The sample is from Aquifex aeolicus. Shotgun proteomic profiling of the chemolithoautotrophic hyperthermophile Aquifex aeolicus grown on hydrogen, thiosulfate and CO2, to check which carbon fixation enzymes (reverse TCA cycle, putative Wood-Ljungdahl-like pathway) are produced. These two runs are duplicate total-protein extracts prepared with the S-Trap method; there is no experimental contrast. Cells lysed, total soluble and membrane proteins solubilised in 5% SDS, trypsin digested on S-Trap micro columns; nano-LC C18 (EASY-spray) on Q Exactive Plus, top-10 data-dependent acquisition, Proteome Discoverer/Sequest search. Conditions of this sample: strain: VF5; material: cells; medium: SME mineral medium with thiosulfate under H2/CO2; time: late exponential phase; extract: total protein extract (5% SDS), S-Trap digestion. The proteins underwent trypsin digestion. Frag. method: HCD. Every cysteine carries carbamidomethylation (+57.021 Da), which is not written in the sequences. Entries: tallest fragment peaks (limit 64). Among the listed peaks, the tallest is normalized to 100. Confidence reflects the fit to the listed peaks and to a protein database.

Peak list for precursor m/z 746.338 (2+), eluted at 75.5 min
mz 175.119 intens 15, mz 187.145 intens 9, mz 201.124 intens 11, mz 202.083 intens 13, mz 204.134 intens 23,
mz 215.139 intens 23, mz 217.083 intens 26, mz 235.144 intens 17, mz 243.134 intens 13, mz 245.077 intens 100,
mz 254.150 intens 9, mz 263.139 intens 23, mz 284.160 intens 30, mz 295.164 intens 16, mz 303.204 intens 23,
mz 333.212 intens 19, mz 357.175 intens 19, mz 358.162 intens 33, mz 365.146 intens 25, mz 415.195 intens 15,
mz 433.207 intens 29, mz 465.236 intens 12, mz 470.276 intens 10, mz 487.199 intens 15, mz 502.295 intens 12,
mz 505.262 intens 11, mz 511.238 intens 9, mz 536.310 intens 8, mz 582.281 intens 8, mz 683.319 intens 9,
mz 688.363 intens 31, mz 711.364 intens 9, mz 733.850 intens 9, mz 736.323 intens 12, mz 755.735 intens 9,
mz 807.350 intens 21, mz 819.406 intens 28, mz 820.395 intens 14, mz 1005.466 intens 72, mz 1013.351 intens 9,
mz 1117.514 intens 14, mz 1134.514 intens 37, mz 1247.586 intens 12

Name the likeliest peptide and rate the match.
DELEGEMGEAQVGK [confident, 99%]

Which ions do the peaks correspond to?
b2 at 245.077, y10 at 1005.466, y11 at 1134.514, b3 at 358.162, y7 at 688.363, y8 at 819.406, a2 at 217.083, y3 at 303.204, internal-EL-CO at 215.139, y2 at 204.134, b4 at 487.199, internal-EL at 243.134, y5 at 502.295, y12 at 1247.586

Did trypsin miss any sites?
Missed sites: 0.

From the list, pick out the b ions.
b2, b3 and b4.

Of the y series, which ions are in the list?
y2, y3, y5, y7, y8, y10, y11 and y12.